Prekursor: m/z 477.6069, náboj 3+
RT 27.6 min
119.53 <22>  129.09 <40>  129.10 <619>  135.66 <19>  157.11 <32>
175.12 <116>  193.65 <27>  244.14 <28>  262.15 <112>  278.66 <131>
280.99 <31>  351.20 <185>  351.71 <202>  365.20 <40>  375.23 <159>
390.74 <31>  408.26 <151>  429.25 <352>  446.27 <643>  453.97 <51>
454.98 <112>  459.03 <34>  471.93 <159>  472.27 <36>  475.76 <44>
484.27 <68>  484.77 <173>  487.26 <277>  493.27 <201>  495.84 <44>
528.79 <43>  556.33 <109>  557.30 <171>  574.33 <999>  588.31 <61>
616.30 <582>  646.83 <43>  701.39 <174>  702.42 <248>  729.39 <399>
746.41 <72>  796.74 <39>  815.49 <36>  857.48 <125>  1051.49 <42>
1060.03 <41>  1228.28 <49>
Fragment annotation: {"157.11": "y1-H2O", "175.12": "y1", "244.14": "b2", "262.15": "y2", "278.66": "y5-H2O(2+)", "351.71": "y6(2+)", "365.20": "b6(2+)", "375.23": "y3", "408.26": "y7(2+)", "429.25": "b7(2+)", "446.27": "y4", "471.93": "precursor-NH3(3+)", "484.27": "b8-H2O(2+)", "484.77": "b8-NH3(2+)", "487.26": "b4", "493.27": "b8(2+)", "528.79": "b9(2+)", "556.33": "y5-H2O", "557.30": "y5-NH3", "574.33": "y5", "588.31": "a5", "616.30": "b5", "701.39": "a6", "702.42": "y6", "729.39": "b6", "815.49": "y7", "857.48": "b7"}
Top hit: SRKDEIKQALSR
Conf.: almost certain, 99%
Close rivals: none found
Modified residues: none
Elemental formula: C59H107N21O20
Precursor error: -0.9 ppm
Explained intensity: 79%
Cleavages seen: 9 of 11
Protein: COMM domain-containing protein 8 (COMMD8, Q9NX08)
Location: 96-107
Species: Homo sapiens
Residues the ladder does not order: S1-R2, K3-D4

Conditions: Sample source (organism): Homo sapiens. Enzymatic digestion was performed using trypsin. Ions fragmented via HCD.